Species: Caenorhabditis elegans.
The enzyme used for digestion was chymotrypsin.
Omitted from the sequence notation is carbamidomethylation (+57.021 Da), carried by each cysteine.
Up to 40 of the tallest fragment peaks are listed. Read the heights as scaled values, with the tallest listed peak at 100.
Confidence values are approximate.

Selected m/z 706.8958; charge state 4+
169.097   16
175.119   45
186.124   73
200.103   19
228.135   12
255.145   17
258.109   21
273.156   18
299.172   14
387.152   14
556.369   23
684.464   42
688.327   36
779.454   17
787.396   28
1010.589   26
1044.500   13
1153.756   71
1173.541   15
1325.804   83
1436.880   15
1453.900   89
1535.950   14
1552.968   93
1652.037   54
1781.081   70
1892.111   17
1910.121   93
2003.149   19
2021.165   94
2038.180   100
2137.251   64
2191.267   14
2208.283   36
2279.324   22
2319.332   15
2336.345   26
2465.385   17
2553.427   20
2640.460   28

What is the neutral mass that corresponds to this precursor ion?
Multiplying (m/z − 1.00728) by 4 gives a neutral mass of 2823.554 Da.

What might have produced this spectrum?
GKSSEGAAVQEEVVKGDKVIEKPKRR [0.99]

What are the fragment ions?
{"175.119": "y1", "556.369": "y4", "684.464": "y5", "1153.756": "y9", "1325.804": "y11", "1453.900": "y12", "1552.968": "y13", "1652.037": "y14", "1781.081": "y15", "1910.121": "y16", "2038.180": "y17", "2137.251": "y18", "2208.283": "y19", "2279.324": "y20", "2336.345": "y21", "779.454": "y21^3", "2465.385": "y22", "186.124": "b2", "273.156": "b3", "688.327": "b8", "787.396": "b9", "1044.500": "b11", "1173.541": "b12", "1436.880": "y12-NH3", "1535.950": "y13-NH3", "1892.111": "y16-H2O", "2021.165": "y17-NH3", "1010.589": "y17-H2O^2", "2191.267": "y19-NH3", "2319.332": "y21-NH3", "169.097": "b2-NH3", "255.145": "b3-H2O", "200.103": "int. GAA", "228.135": "int. VQ", "258.109": "int. QE", "299.172": "int. AVQ", "387.152": "int. QEE"}

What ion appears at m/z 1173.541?
m/z 1173.541 is due to b12, that is, the first 12 residues (GKSSEGAAVQEE), charge 1+.

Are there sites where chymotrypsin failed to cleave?
None.

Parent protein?
RRM domain-containing protein (rbm-34, Q95QL3), residues 52 to 77.

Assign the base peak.
m/z 2038.180 corresponds to y17, i.e. the last 17 residues (QEEVVKGDKVIEKPKRR), charge 1+.